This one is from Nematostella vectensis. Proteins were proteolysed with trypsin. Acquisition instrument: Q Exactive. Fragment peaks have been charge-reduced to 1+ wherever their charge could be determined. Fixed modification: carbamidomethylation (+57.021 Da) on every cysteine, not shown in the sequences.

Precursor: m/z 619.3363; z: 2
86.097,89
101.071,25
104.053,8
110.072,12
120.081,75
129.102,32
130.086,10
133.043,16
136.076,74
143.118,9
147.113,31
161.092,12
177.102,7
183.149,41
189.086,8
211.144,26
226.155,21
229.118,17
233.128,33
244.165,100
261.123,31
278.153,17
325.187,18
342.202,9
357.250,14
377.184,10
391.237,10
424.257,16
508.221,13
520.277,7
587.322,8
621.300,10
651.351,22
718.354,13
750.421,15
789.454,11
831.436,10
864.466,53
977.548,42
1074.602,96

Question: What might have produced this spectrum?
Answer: YPLNVYMLPK, probability 99%

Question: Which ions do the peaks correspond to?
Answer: {"244.165": "y2", "1074.602": "y9", "86.097": "L/I immonium", "136.076": "Y immonium", "864.466": "y7", "977.548": "y8", "183.149": "PL-CO internal", "233.128": "a2", "129.102": "y1-H2O", "261.123": "b2", "147.113": "y1", "211.144": "PL internal", "651.351": "y5", "226.155": "y2-H2O", "325.187": "PLN internal", "424.257": "PLNV internal", "750.421": "y6", "357.250": "y3", "718.354": "PLNVYM internal", "508.221": "NVYM internal", "130.086": "y1-NH3", "377.184": "NVY internal", "104.053": "M immonium", "587.322": "b5"}

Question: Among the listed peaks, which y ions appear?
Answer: y1, y2, y3, y5, y6, y7, y8 and y9.